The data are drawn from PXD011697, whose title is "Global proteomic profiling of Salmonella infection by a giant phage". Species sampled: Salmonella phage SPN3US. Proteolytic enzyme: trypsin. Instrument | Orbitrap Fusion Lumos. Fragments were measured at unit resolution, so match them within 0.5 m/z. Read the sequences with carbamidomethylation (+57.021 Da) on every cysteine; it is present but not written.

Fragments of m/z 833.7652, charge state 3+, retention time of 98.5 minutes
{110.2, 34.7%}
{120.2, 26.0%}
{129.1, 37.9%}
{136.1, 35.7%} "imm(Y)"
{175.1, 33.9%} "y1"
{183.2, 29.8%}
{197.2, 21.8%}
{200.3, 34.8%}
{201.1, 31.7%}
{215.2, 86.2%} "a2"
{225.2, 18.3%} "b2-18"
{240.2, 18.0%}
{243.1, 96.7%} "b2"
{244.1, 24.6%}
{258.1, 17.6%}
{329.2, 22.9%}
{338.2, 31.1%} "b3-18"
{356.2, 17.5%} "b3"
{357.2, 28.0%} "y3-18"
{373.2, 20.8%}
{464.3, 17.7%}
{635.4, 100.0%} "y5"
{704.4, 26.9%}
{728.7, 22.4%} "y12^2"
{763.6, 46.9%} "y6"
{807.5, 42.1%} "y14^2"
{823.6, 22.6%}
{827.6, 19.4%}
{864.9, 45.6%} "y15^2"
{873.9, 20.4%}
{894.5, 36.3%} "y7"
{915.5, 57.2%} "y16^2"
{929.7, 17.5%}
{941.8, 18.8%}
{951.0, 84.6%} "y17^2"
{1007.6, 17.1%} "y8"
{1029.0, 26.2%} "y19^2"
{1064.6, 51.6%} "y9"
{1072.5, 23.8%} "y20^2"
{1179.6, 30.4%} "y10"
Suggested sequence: ELLSGVATN[Deamidated]SAYLDGLMKPYLSR (95%)
Mods: deamidation on N9 | Precursor error: +0.4 ppm | Share of listed intensity explained: 67% | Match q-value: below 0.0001 | Observed mass: 2498.274 Da